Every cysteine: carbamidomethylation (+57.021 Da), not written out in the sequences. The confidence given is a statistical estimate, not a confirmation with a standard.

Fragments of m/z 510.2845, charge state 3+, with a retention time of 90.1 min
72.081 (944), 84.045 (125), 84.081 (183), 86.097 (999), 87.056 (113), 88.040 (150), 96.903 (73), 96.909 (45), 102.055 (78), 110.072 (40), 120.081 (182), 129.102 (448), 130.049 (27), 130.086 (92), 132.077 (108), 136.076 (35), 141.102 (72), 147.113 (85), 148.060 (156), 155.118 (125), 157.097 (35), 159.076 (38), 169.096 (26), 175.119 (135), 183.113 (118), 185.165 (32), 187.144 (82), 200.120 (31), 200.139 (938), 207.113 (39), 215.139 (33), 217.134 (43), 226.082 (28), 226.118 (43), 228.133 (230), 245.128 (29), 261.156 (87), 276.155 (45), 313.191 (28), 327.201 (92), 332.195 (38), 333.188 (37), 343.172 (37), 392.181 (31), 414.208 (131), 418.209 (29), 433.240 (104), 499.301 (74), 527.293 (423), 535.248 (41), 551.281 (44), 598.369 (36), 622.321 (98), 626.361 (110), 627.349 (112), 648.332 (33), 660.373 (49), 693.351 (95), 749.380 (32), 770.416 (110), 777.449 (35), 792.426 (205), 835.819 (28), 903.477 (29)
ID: RADALVSGVNITANK
Estimated probability: 99%
Alternatives: none
Formula: C64H113N21O22
Mass error: -3.4 ppm
Bonds covered: 10 of 14
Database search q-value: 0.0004
Measured neutral mass: 1527.832 Da
Order not shown by the fragments: R1-D3, S7-G8, N10-I11
Peak identities: 86.097 = imm(L/I), 72.081 = imm(V), 129.102 = y1-H2O, 527.293 = b5, 84.081 = imm(K-NH3), 88.040 = imm(D), 414.208 = b4, 87.056 = imm(N), 770.416 = b8, 626.361 = b6, 433.240 = y4, 327.201 = internal-VNI, 130.086 = y1-NH3, 261.156 = y2, 147.113 = y1, 499.301 = a5, 660.373 = y6, 332.195 = y3, 343.172 = b3, 598.369 = a6

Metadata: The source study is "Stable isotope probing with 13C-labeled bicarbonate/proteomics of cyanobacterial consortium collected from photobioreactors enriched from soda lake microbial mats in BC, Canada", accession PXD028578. Stable isotope probing with 13C-bicarbonate combined with metaproteomics was used to follow carbon transfer from the cyanobacterium Candidatus Phormidium alkaliphilum to heterotrophic members of an alkaliphilic soda-lake consortium. Cultures from a stirred photobioreactor received 2% 13C bicarbonate under a 16:8 h light:dark cycle. Samples were taken initially and at the end of each day and night over two days. Sample conditions: organism: cyanobacterial consortium (Candidatus Phormidium alkaliphilum with heterotrophic bacteria); material: cell pellet; treatment: 13C-bicarbonate (2% 13C); setting: stirred photobioreactor, 16:8 h light:dark. Enzyme used for proteolysis: trypsin. Fragment spectra were generated by HCD and measured on Q Exactive.